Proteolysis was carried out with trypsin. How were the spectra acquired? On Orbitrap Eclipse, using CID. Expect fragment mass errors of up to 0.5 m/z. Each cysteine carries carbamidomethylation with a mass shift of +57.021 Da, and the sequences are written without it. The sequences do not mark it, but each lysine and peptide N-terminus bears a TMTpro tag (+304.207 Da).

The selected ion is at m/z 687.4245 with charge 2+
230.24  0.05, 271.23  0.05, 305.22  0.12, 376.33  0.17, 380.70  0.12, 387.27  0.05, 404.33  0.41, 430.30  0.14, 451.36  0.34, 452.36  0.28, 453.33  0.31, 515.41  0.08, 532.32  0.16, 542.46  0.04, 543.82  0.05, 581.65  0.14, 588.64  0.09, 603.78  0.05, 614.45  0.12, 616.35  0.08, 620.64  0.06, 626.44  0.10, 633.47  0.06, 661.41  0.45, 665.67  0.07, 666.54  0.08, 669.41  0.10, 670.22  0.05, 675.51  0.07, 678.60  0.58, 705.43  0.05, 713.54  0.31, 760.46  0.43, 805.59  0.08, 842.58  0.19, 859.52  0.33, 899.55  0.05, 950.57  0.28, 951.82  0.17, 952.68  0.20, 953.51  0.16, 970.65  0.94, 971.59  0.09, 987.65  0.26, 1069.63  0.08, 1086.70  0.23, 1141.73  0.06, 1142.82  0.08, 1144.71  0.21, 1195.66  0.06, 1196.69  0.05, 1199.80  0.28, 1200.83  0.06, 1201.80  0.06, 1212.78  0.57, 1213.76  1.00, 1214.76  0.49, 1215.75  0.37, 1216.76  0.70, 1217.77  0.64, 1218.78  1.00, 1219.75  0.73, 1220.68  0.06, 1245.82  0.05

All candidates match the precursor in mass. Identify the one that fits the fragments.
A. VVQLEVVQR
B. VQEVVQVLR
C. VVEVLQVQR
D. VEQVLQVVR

B
In terms of matched b and y ions, the counts are 3 for A, 14 for B, 3 for C and 7 for D.

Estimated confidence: high
Assigned peaks: y2-NH3+ (271.23) | a1+ (376.33) | y3+ (387.27) | b1+ (404.33) | b2+ (532.32) | y5+ (614.45) | a3+ (633.47) | b3+ (661.41) | precursor-H2O++ (678.60) | y6+ (713.54) | b4+ (760.46) | y7+ (842.58) | b5+ (859.52) | y8-H2O+ (952.68) | y8+ (970.65) | y8+ M+1 (971.59) | b6+ (987.65) | b7-NH3+ (1069.63) | b7+ (1086.70) | b8+ (1199.80) | b8+ M+1 (1200.83)